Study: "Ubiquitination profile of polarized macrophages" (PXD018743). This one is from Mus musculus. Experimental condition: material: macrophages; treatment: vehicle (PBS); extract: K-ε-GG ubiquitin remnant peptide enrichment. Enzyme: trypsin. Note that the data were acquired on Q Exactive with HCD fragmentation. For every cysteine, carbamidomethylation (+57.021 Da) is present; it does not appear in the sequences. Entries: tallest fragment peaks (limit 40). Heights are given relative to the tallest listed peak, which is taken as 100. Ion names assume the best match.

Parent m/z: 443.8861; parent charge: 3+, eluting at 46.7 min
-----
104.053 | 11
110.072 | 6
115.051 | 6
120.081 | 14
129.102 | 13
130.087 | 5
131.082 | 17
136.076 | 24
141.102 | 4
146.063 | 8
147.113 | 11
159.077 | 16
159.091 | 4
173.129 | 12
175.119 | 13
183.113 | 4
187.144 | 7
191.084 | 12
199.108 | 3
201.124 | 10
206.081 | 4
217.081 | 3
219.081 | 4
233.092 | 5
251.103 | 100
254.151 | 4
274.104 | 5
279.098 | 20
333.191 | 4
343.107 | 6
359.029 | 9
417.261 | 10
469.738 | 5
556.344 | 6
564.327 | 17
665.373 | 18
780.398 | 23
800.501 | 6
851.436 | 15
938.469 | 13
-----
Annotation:
175.119,y1
417.261,y2
564.327,y3
665.373,y4
333.191,y4++
780.398,y5
851.436,y6
938.469,y7
469.738,y7++
279.098,b2
251.103,a2
131.082,int. SA-CO
159.077,int. SA
173.129,int. LS-CO
183.113,int. LS-H2O
201.124,int. LS
217.081,int. DT
274.104,int. SAD
120.081,F immonium
136.076,Y immonium
Sequences that fit:
- DYLSADTFK[GG]R | 99%
Molecular formula: C58H88N16O20 | Calculated monoisotopic mass: 1328.6361 Da | Intensity explained: 72% | Cleavages seen: 8 of 9 | Neutral mass: 1328.636 Da | Order not shown by the fragments: D1-Y2